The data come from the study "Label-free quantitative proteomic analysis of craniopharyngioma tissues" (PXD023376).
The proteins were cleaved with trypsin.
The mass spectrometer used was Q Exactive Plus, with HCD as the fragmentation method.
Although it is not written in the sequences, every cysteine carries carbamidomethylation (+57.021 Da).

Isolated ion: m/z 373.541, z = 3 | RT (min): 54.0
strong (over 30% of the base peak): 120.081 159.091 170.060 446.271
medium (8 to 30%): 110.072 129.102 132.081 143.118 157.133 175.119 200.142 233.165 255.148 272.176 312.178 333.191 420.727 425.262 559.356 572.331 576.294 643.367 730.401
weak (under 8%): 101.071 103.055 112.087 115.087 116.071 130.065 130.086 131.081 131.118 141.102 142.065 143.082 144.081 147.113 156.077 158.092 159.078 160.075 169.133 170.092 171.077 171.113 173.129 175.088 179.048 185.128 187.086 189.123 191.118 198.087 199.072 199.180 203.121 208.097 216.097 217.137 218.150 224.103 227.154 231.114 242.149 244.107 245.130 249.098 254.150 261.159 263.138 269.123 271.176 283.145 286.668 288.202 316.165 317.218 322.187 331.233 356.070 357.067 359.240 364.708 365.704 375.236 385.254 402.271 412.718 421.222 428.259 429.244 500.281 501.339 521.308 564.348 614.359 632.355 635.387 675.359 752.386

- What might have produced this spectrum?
  FLQSAFLHR
Confidence in the match: high

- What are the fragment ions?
  101.071 is imm(Q); 110.072 is imm(H); 112.087 is imm(R-NH3); 120.081 is imm(F); 158.092 is y1-NH3; 175.119 is y1; 233.165 is a2; 261.159 is b2; 286.668 is y4^2+; 312.178 is y2; 322.187 is y5^2+; 365.704 is y6^2+; 420.727 is y7-H2O^2+; 421.222 is y7-NH3^2+; 425.262 is y3; 572.331 is y4; 643.367 is y5; 730.401 is y6

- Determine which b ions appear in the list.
  b2.

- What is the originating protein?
  Phosphatidylinositol 3,4,5-trisphosphate-dependent Rac exchanger 1 protein (PREX1, Q8TCU6), residues 70 to 78.

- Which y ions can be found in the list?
  y1, y2, y3, y4, y5 and y6.

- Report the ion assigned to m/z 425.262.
  Identity of m/z 425.262: y3 - the last 3 residues (LHR), charge 1+.